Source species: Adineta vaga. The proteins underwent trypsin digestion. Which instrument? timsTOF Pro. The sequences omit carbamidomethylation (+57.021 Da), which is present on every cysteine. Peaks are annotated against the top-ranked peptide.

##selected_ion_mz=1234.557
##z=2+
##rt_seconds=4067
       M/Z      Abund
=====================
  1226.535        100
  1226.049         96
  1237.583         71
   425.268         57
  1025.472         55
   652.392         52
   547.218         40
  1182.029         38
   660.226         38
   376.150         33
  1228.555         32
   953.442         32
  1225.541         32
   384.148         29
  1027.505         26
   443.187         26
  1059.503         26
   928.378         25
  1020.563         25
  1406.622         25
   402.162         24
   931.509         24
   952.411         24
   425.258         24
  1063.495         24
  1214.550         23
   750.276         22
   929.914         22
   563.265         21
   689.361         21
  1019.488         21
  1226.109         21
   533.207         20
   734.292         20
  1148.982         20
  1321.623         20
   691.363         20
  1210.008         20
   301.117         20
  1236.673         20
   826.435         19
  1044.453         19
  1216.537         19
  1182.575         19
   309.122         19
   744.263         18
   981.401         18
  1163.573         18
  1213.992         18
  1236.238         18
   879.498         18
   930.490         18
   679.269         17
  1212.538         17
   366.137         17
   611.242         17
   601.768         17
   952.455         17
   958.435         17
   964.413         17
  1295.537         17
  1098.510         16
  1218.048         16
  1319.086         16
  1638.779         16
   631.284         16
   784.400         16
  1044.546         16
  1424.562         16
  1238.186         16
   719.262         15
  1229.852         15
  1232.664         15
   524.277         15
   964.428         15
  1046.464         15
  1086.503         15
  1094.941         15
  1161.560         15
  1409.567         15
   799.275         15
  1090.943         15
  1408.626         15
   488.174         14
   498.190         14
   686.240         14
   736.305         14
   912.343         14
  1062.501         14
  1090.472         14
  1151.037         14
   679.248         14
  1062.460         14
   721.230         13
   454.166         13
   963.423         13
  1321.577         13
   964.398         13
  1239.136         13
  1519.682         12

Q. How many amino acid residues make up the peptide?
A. 21 amino acid residues.

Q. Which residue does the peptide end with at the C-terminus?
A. That is arginine (R).

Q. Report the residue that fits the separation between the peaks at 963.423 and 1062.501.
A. The gap comes to 99.078. The residue that fits is valine (V), residue mass 99.068.

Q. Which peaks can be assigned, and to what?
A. 425.258 (y3), 652.392 (y5), 930.490 (y7), 1044.546 (y8), 1406.622 (y11), 952.455 (y16^2+), 301.117 (b3), 402.162 (b4), 679.269 (b6), 963.423 (b9), 1062.501 (b10), 1424.562 (b13), 1090.943 (b19^2+), 1027.505 (y8-17), 1025.472 (y17-17^2+), 384.148 (b4-18), 547.218 (b5-18), 719.262 (b7-17), 1225.541 (prec-18^2+), 1226.049 (prec-17^2+), 964.428 (b9 isotope)

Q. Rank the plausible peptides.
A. NGETYNGNLVSCDNFMNIHLR
Probability: 0.99